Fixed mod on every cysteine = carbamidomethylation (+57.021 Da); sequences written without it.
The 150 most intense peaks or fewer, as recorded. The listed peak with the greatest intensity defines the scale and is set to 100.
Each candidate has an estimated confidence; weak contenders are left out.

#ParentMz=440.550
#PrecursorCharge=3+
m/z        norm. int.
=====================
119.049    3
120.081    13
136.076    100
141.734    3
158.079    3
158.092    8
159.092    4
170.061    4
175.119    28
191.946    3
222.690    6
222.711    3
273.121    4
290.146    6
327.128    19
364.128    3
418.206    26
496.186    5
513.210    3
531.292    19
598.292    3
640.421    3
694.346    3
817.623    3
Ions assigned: 136.076: Imm-Y, 158.092: y1-NH3, 159.092: Imm-W, 175.119: y1, 273.121: y2-NH3, 290.146: y2, 327.128: internal PND, 418.206: y3, 496.186: b4-NH3, 513.210: b4, 531.292: y4
Best candidate: WPNDLYLQDR (99%)
Modifications: none; Molecular formula: C60H86N16O18; Theoretical neutral mass: 1318.6306 Da; Cleavages seen: 5 of 9; From protein: Bifunctional ligase/repressor BirA (birA, P06709); Stretches of unproven order: W1-D4, L5-Y6

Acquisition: Derived from Sordaria macrospora. Mycelium grown 3 days in BMM, biotin pulse; lysis, Strep-Tactin affinity capture of biotinylated proteins, SDS-PAGE, in-gel trypsin digestion, C18 StageTips; nanoLC C18 on Q Exactive HF, data-dependent top10 HCD; MaxQuant LFQ. Experimental condition: material: mycelium, biotin affinity-enriched proteins; medium: Biomalt maize medium. The proteins were cleaved with trypsin. Source instrument: Q Exactive HF. Note that fragments of known charge are reported as if singly charged.